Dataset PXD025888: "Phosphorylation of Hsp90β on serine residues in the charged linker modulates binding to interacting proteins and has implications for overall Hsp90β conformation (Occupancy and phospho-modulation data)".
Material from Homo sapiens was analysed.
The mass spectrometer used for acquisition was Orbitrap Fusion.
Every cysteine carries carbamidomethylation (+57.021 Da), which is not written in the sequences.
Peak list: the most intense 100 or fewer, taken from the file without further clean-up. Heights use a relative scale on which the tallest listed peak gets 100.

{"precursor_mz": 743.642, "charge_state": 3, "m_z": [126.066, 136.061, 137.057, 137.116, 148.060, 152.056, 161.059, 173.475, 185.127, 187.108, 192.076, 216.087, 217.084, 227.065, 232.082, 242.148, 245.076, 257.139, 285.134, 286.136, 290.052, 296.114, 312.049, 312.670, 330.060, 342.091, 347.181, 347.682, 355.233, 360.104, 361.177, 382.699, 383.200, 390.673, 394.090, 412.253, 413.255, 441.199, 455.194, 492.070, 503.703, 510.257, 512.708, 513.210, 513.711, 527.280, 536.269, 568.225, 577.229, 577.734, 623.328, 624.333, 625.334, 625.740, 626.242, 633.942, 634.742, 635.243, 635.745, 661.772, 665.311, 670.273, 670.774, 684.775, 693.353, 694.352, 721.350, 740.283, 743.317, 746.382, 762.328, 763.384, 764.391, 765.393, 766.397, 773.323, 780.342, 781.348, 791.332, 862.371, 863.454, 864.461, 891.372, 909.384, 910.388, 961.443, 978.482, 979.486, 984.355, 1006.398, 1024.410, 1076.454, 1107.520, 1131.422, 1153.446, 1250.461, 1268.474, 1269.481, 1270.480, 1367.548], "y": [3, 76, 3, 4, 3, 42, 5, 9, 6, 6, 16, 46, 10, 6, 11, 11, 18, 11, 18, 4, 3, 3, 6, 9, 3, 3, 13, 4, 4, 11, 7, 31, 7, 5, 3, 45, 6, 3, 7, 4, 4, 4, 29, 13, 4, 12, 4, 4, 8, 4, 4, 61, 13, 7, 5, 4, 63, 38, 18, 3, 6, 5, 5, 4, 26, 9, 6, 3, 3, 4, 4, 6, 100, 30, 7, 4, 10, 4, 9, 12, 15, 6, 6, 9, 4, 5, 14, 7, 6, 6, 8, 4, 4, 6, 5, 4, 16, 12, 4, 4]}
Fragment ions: [(185.127, "y1 +R(+10)"), (242.148, "y2 +G"), (355.233, "y3 +L"), (412.253, "y4 +G"), (527.280, "y5 +D"), (624.333, "y6 +P"), (312.670, "y6 2+"), (791.332, "y7 +S(ph)"), (862.371, "y8 +A"), (961.443, "y9 +V"), (1076.454, "y10 +D"), (285.134, "b2 +HF"), (536.269, "b4 +K(+8)D"), (665.311, "b5 +E"), (780.342, "b6 +D"), (390.673, "b6 2+"), (909.384, "b7 +E"), (455.194, "b7 2+"), (1024.410, "b8 +D"), (512.708, "b8 2+"), (1153.446, "b9 +E"), (577.229, "b9 2+"), (1268.474, "b10 +D"), (634.742, "b10 2+"), (1367.548, "b11 +V"), (510.257, "y5-NH3"), (693.353, "y7-H3PO4"), (773.323, "y7-H2O"), (347.181, "y7-H3PO4 2+"), (764.391, "y8-H3PO4"), (382.699, "y8-H3PO4 2+"), (863.454, "y9-H3PO4"), (978.482, "y10-H3PO4"), (1107.520, "y11-H3PO4"), (762.328, "b6-H2O"), (891.372, "b7-H2O"), (1006.398, "b8-H2O"), (503.703, "b8-H2O 2+"), (568.225, "b9-H2O 2+"), (1250.461, "b10-H2O"), (625.740, "b10-H2O 2+"), (257.139, "a2"), (217.084, "int. DE-CO"), (227.065, "int. DE-H2O"), (245.076, "int. DE"), (286.136, "int. DVA"), (342.091, "int. DED-H2O"), (360.104, "int. DED"), (347.682, "y7-H3PO4 2+ 13C"), (383.200, "y8-H3PO4 2+ 13C"), (413.255, "y4 13C"), (513.210, "b8 2+ 13C"), (513.711, "b8 2+ 13C2"), (577.734, "b9 2+ 13C"), (625.334, "y6 13C"), (626.242, "b10-H2O 2+ 13C"), (635.243, "b10 2+ 13C"), (635.745, "b10 2+ 13C2"), (694.352, "y7-H3PO4 13C"), (765.393, "y8-H3PO4 13C"), (766.397, "y8-H3PO4 13C2"), (781.348, "b6 13C"), (864.461, "y9-H3PO4 13C"), (910.388, "b7 13C"), (979.486, "y10-H3PO4 13C"), (1269.481, "b10 13C"), (1270.480, "b10 13C2")]
Best hit: HFK(+8)DEDEDEDVAS(ph)PDGLGR(+10), probability 0.99
Formula: C76[13C]12H132N19[15N]6O40P
Monoisotopic mass: 2227.9026 Da
Cleavages seen: 16 of 18
From protein: Zinc finger and BTB domain-containing protein 7A (ZBTB7A, O95365)
Location: 537-555
Measured neutral mass: 2227.904 Da
Stretches of unproven order: H1-F2, K3-D4